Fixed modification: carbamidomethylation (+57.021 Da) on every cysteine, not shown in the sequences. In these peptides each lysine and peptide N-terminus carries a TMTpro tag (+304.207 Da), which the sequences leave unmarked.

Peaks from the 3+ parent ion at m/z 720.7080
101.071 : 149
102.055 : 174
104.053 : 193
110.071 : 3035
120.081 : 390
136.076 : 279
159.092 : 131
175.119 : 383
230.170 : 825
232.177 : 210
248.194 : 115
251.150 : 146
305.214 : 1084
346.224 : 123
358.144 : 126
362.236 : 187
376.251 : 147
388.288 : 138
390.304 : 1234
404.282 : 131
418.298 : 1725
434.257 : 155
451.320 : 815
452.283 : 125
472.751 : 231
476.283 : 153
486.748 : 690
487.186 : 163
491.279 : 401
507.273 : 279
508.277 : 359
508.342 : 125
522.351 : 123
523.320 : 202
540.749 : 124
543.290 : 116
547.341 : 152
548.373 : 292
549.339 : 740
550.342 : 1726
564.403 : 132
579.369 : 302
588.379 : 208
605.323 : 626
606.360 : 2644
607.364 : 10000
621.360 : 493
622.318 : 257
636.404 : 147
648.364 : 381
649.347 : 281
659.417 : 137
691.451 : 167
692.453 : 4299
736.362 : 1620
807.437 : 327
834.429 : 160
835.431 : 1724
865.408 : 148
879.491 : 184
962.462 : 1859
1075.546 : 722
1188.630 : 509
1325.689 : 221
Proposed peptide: ADMNVHLLPMEELTSR
Confidence in the match: near certain, 99%
Mods: only the fixed ones; Intensity explained: 33%; Backbone bonds with an ion: 12 of 15; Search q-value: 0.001; From protein: Protein phosphatase Slingshot homolog 2 (Ssh2, Q5SW75); Residues: 604-619
Identified fragments:
m/z 175.12: y1
m/z 476.28: y4
m/z 605.32: y5
m/z 865.41: y7
m/z 962.46: y8
m/z 1075.55: y9
m/z 1188.63: y10
m/z 1325.69: y11
m/z 376.25: b1
m/z 491.28: b2
m/z 622.32: b3
m/z 736.36: b4
m/z 835.43: b5
m/z 486.75: b6++
m/z 543.29: b7++
m/z 648.36: b9++
m/z 807.44: a5
m/z 358.14: int(PME)
m/z 487.19: int(PMEE)
m/z 102.06: immonium E
m/z 104.05: immonium M
m/z 110.07: immonium H
m/z 305.21: whole tag

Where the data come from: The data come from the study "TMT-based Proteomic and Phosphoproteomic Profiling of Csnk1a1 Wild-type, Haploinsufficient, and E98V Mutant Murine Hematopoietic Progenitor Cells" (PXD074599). Origin (species): Mus musculus. Recorded for this sample: material: hematopoietic progenitor cells; extract: total proteome; mixed genotypes: Csnk1a1 wild type, heterozygous floxed, haploinsufficient, E98V mutant; fraction: 28. Digestion of the proteins employed trypsin. Instrument used: Orbitrap Exploris 480. Fragmentation used: HCD.